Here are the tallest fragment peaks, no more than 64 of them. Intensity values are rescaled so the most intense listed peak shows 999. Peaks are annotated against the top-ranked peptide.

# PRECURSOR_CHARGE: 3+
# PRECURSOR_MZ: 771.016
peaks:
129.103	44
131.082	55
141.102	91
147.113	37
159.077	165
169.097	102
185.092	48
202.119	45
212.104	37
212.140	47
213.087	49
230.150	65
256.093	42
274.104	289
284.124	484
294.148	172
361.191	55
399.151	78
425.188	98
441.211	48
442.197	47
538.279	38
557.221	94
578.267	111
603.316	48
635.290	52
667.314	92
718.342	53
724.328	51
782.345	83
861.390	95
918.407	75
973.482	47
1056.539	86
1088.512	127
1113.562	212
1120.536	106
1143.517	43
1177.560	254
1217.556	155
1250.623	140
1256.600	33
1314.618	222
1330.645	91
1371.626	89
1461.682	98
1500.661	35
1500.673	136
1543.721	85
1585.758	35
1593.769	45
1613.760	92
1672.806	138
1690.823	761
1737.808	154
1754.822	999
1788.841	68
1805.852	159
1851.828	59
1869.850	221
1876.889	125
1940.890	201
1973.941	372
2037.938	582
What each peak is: 147.113 [y1+ +K], 294.148 [y2+ +M[Oxidation]], 425.188 [y3+ +M], 538.279 [y4+ +L], 667.314 [y5+ +E], 782.345 [y6+ +D], 1120.536 [y9+ +PQI], 1177.560 [y10+ +G], 1314.618 [y11+ +H], 1543.721 [y13+ +TQ], 1754.822 [y15+ +PN], 1869.850 [y16+ +D], 1940.890 [y17+ +A], 2037.938 [y18+ +P], 159.077 [b2+ +TG], 274.104 [b3+ +D], 442.197 [b5+ +PA], 557.221 [b6+ +D], 129.103 [y1-H2O+], 230.150 [y2-CH4SO+], 361.191 [y3-CH4SO+], 603.316 [y5-CH4SO+], 718.342 [y6-CH4SO+], 1056.539 [y9-CH4SO+], 1113.562 [y10-CH4SO+], 1250.623 [y11-CH4SO+], 1593.769 [y14-CH4SO+], 1690.823 [y15-CH4SO+], 1737.808 [y15-NH3+], 1805.852 [y16-CH4SO+], 1851.828 [y16-H2O+], 1876.889 [y17-CH4SO+], 1973.941 [y18-CH4SO+], 256.093 [b3-H2O+], 131.082 [a2+], 141.102 [int(PA-CO)], 169.097 [int(PA)], 185.092 [int(DP-CO)], 212.104 [int(PN)], 213.087 [int(DP)], 284.124 [int(DPA)], 399.151 [int(DPAD)], 441.211 [int(PNTQ)], 578.267 [int(PNTQH)], 635.290 [int(PNTQHG)]
Best match: TGDPADPNTQHGPQIDELMM[Oxidation]K
Probability correct: 95%
Lower-ranked matches: none
Elemental formula: C95H151N27O36S2 | Theoretical neutral mass: 2310.0256 Da | Backbone bonds with an ion: 15 of 20 | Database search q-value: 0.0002 | Protein match: Retinal dehydrogenase 1-like (LOC113500921, A0A7E5WB64) | Position in protein: 318-338 | Taxon: Trichoplusia ni | Neutral mass: 2310.026 Da

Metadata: Species in the dataset: Spodoptera frugiperda and Trichoplusia ni. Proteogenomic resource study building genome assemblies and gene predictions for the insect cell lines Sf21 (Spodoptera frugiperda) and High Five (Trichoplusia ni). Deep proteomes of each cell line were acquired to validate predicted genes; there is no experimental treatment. Experimental condition: strain: High Five; material: cells; extract: tryptic peptides, high pH reversed-phase prefractionated; method: MaxQuant Andromeda peak list, HCD FTMS. Protein cleavage by trypsin. Note that fragments of known charge are reported as if singly charged.